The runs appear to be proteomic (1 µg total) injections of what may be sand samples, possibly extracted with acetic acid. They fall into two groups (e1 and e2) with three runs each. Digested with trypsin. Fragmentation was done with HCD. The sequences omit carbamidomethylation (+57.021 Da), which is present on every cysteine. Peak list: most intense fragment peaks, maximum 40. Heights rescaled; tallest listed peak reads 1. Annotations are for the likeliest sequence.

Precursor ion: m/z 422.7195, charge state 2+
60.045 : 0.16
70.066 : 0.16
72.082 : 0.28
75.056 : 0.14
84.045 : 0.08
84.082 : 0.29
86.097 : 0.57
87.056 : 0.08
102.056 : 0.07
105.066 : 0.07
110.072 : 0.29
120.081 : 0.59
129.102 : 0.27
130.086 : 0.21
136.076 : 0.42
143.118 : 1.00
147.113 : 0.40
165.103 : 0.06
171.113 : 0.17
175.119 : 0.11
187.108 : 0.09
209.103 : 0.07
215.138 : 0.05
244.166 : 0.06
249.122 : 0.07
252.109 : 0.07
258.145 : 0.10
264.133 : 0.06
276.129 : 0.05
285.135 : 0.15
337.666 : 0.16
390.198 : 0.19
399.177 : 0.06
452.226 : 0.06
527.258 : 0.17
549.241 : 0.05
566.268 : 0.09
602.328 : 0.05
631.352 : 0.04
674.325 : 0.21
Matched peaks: 147.113 y1, 390.198 y3, 527.258 y4, 264.133 y4^2+, 674.325 y5, 337.666 y5^2+, 171.113 b2, 129.102 y1-18, 130.086 y1-17, 258.145 y2-18, 143.118 a2, 252.109 internal-HN, 285.135 internal-FH, 399.177 internal-FHN, 84.045 imm E-18, 84.082 imm K-17, 86.097 imm L/I, 87.056 imm N, 102.056 imm E, 110.072 imm H, 120.081 imm F
Rank 1: GIFHNEK 95%
Modifications: none | Formula: C38H57N11O11 | Backbone bonds with an ion: 4 of 6 | Neutral mass: 843.424 Da